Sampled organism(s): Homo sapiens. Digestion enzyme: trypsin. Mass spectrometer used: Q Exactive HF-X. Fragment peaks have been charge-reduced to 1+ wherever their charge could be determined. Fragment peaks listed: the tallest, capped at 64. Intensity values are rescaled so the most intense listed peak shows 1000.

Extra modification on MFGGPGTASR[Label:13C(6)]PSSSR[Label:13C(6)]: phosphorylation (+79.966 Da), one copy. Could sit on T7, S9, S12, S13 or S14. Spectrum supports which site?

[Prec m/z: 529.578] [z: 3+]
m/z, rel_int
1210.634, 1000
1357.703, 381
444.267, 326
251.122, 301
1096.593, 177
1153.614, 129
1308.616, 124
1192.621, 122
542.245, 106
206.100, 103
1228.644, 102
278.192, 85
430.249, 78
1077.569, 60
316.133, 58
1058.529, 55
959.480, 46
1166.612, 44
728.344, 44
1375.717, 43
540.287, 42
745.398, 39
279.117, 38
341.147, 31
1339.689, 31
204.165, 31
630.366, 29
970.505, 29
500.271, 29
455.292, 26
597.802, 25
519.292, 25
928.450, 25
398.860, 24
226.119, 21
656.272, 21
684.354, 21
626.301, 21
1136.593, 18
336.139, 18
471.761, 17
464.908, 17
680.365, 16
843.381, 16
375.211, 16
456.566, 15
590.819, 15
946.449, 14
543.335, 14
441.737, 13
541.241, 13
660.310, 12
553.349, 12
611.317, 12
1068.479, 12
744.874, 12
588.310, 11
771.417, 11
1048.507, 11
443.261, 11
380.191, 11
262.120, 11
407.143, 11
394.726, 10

Looking at y7 2+ at 394.726 and y8 2+ at 430.249, the match is with T7, not with S9. The signal assigned to y7 2+ at 394.726 and y8 2+ at 430.249 is compatible with T7 and not with S12. The signal assigned to y7 2+ at 394.726 and y8 2+ at 430.249 is compatible with T7 and not with S13. T7 is the site: MFGGPGT[Phospho]ASR[Label:13C(6)]PSSSR[Label:13C(6)].

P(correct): 95%
Fragment assignments: 251.122 a2, 262.120 internal FGG, 279.117 b2, 336.139 b3, 394.726 y7 2+, 430.249 y8 2+, 471.761 y9-H3PO4 2+, 500.271 y10-H3PO4 2+, 626.301 y12 2+, 728.344 y14 2+, 771.417 y7-NH3, 1096.593 y11-H3PO4, 1153.614 y12-H3PO4, 1210.634 y13-H3PO4, 1308.616 y13, 1357.703 y14-H3PO4